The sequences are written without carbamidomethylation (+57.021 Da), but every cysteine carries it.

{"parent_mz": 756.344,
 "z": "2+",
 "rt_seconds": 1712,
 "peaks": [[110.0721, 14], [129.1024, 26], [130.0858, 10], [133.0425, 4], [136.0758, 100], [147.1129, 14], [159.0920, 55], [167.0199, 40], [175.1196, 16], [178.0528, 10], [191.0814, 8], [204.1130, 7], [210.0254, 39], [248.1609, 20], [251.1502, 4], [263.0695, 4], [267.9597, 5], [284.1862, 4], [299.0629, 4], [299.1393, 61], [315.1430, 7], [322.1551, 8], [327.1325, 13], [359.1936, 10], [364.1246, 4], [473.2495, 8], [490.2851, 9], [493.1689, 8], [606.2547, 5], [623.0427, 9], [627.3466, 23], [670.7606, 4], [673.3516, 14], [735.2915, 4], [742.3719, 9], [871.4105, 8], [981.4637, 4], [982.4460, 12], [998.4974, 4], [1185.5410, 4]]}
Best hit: YYWQEN[Deamidated]HLETK
How sure: very strong, 99%
Mods: deamidation on N6
Chemical formula: C70H94N16O22
Theoretical neutral mass: 1510.6729 Da
Bonds covered: 7 of 10
From protein: Dynein axonemal heavy chain 7 (DNAH7, Q8WXX0)
Organism: Homo sapiens
Order not shown by the fragments: W3-Q4, L8-E9
Labelled peaks: Imm-H = 110.0721; y1-18 = 129.1024; y1-17 = 130.0858; Imm-Y = 136.0758; y1 = 147.1129; Imm-W = 159.0920; y2 = 248.1609; int HL = 251.1502; a2 = 299.1393; int WQ = 315.1430; b2 = 327.1325; y3-18 = 359.1936; y4 = 490.2851; y5 = 627.3466; y6 = 742.3719; y7 = 871.4105; y8-18 = 981.4637; y8-17 = 982.4460; y9 = 1185.5410

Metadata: Organism: Homo sapiens. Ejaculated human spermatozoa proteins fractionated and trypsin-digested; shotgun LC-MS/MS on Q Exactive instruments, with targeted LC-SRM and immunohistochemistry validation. Recorded for this sample: material: ejaculated spermatozoa. The proteins were cleaved with trypsin. Spectra were acquired by HCD fragmentation.